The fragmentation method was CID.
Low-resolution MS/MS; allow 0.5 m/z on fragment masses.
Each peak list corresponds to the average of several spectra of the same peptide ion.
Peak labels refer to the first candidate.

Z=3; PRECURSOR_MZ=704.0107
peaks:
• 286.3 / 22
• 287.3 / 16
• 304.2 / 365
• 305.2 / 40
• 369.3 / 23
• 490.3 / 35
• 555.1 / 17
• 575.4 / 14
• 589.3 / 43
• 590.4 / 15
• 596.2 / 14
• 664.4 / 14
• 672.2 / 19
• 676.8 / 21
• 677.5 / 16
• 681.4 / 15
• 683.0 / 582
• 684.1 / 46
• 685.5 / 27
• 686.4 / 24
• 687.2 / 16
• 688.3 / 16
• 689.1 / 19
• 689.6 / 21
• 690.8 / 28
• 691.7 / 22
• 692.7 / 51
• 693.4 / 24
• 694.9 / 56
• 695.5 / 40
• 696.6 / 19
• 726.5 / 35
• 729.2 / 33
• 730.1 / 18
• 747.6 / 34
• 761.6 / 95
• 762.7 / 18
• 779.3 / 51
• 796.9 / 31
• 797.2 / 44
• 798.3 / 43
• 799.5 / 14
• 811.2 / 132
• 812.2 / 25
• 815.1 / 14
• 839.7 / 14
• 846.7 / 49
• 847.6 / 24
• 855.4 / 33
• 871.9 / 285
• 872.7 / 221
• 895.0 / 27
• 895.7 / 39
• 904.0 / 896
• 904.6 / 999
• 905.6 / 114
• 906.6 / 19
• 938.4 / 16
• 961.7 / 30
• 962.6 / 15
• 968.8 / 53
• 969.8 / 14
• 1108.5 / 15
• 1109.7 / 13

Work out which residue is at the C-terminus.
Arginine, written R.

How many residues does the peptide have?
Residue count: 18.

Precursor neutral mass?
(m/z − 1.00728) × 3 = 2109.010 Da.

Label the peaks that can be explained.
y2 +ER 304.2; y4 +AD 490.3; y5 +V 589.3; y6 +H 726.5; y7 +E 855.4; b3 +VLR 369.3; b13++ 761.6; b14++ +V 811.2; b16++ +AD 904.0; b16-H2O++ 895.0; y5 13C 590.4

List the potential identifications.
VLRPGGAFYFM(ox)EHVADER 99%

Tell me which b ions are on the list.
b3, b13, b14 and b16.

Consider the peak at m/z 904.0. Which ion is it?
The peak at m/z 904.0 is b16++: the first 16 residues (VLRPGGAFYFMEHVAD), charge 2+.

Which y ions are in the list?
y2, y4, y5, y6 and y7.